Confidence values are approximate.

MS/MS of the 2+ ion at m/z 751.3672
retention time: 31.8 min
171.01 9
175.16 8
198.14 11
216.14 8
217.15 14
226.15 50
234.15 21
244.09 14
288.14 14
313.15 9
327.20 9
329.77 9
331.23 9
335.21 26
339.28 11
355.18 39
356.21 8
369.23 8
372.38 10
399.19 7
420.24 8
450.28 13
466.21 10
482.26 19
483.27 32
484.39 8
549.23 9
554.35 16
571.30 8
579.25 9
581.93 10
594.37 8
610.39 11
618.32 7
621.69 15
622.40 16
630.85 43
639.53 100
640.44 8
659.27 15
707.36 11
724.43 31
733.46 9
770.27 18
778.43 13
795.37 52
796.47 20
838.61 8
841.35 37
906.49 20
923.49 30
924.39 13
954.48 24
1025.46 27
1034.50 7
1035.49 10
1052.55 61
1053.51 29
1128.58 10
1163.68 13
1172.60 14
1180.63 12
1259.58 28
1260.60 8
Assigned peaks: 234.15 y2, 335.21 y3, 482.26 y4, 610.39 y5, 724.43 y6, 795.37 y7, 923.49 y8, 1052.55 y9, 1180.63 y10, 639.53 y11 2+, 450.28 b4, 579.25 b5, 707.36 b6, 778.43 b7, 216.14 y2-H2O, 217.15 y2-NH3, 906.49 y8-NH3, 1034.50 y9-H2O, 1035.49 y9-NH3, 1259.58 y11-H2O, 796.47 y7 isotope, 924.39 y8 isotope, 1053.51 y9 isotope
Putative IDs:
1. [-17.0265]-QLPQEQANQFTSK - 99%
Precursor error: -0.7 ppm
Bonds covered: 10 of 12
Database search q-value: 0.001
Order not fixed by the main ion series: Q1-L2, S12-K13

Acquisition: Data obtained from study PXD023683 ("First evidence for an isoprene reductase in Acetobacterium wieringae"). enzyme=trypsin. The fragmentation method was HCD, and the measurements were made on Orbitrap Fusion Lumos. The fragment scans are low resolution (about ±0.5 m/z).